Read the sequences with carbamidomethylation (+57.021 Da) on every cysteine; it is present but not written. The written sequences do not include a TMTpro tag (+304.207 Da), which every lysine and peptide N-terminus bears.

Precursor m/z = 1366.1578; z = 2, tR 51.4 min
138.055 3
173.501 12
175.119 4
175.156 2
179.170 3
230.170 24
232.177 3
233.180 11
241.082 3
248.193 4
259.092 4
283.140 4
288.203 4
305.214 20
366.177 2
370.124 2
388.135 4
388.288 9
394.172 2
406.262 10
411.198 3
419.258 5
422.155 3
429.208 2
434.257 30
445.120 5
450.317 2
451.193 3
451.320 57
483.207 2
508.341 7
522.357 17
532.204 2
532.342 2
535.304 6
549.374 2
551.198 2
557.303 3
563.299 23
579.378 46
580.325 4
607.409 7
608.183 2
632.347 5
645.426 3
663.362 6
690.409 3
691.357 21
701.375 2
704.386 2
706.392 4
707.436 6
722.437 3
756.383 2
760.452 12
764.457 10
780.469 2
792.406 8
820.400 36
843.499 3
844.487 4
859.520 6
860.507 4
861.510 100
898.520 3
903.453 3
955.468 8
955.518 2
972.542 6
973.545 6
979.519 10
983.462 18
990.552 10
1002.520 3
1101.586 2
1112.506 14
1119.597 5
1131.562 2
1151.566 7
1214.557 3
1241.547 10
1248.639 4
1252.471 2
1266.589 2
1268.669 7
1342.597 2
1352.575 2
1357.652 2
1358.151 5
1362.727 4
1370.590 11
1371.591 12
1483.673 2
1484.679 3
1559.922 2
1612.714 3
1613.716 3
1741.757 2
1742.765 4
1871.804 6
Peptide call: EEQEYEEELEEEPGQGAK
Certainty: 99%
Formula: C104[13C]14H181N23[15N]4O46
Precursor mass error: +0.2 ppm
Intensity explained: 70%
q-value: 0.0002
Species: Rattus norvegicus
Precursor neutral mass: 2730.301 Da
Interpreted peaks: int(EE-H2O) 241.082, int(EE) 259.092, int(PGQ) 283.140, tag ion 305.214, int(EEE-H2O) 370.124, int(EEE) 388.135, a1 406.262, int(PGQGA) 411.198, int(EYE) 422.155, b1 434.257, y1 451.320, y2 522.357, a2 535.304, int(EYEE) 551.198, b2 563.299, y3 579.378, a3 663.362, y4-NH3 690.409, b3 691.357, y4 707.436, y5 764.457, a4 792.406, b4 820.400, y6-NH3 844.487, y6 861.510, a5 955.468, y7-H2O 972.542, y7-H2O isotope 973.545, b5 983.462, y7 990.552, y8-H2O 1101.586, b6 1112.506, y8 1119.597, b7 1241.547, y9 1248.639, a8 1342.597, b8-H2O 1352.575, precursor-NH3 2+ 1357.652, precursor-NH3 2+ isotope 1358.151, b8 1370.590, b8 isotope 1371.591, b9 1483.673, b9 isotope 1484.679, b10 1612.714, b10 isotope 1613.716, b11 1741.757, b11 isotope 1742.765

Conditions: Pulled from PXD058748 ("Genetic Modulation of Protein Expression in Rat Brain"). The sample under study is from Rattus norvegicus. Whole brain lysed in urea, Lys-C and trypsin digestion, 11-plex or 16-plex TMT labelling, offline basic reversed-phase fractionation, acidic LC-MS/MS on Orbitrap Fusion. Experimental condition: material: whole brain. enzyme=trypsin. The fragmentation method was HCD, and the measurements were made on Orbitrap Fusion.